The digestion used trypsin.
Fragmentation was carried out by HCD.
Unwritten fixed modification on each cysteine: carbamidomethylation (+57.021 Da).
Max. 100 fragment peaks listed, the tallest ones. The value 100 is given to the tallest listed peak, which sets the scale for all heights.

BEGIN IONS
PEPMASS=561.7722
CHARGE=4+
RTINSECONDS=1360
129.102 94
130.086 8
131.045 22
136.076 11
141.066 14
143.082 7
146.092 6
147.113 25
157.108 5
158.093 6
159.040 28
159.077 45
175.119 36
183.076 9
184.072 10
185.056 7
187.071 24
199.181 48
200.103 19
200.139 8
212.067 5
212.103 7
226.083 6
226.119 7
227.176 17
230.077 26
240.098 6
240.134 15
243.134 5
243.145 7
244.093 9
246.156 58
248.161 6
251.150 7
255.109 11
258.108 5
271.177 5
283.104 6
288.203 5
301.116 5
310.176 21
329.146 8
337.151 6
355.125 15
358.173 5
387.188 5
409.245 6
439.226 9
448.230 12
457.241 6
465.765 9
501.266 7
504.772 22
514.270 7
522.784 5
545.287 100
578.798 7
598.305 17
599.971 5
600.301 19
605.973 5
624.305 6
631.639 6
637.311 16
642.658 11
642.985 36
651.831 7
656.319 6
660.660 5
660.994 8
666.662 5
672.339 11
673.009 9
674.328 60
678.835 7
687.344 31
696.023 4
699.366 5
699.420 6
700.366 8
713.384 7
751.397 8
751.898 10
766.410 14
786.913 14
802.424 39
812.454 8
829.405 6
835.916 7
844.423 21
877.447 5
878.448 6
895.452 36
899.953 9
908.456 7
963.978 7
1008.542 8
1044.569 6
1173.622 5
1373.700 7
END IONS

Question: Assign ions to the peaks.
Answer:
- 175.119: y1 +R
- 448.230: y3 +LC
- 545.287: y4 +P
- 674.328: y5 +E
- 802.424: y6 +K
- 465.765: y7 2+ +K
- 1044.569: y8 +N
- 522.784: y8 2+
- 651.831: y10 2+ +EE
- 1373.700: y11 +A
- 687.344: y11 2+
- 751.397: y12 2+ +K
- 501.266: y12 3+
- 786.913: y13 2+ +A
- 844.423: y14 2+ +D
- 908.456: y15 2+ +Q
- 605.973: y15 3+
- 672.339: y17 3+ +AQ
- 696.023: y18 3+ +A
- 159.040: b1 +(+43.01)-D
- 230.077: b2 +A
- 301.116: b3 +A
- 637.311: b17 3+
- 157.108: y1-H2O
- 158.093: y1-NH3
- 656.319: y5-H2O
- 514.270: y8-NH3 2+
- 578.798: y9-NH3 2+
- 678.835: y11-NH3 2+
- 835.916: y14-NH3 2+
- 899.953: y15-NH3 2+
- 963.978: y16-NH3 2+
- 212.067: b2-H2O
- 283.104: b3-H2O
- 131.045: a1
- 271.177: int(AKA)
- 751.898: y12 2+ isotope

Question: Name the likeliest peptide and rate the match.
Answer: (+43.01)-DAAQQDAKAEENKKEPLCR - near certain

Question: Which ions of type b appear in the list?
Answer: b1, b2, b3 and b17.

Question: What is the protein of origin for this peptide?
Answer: Ubiquitin domain-containing protein UBFD1 (UBFD1, O14562), residues 168 to 186.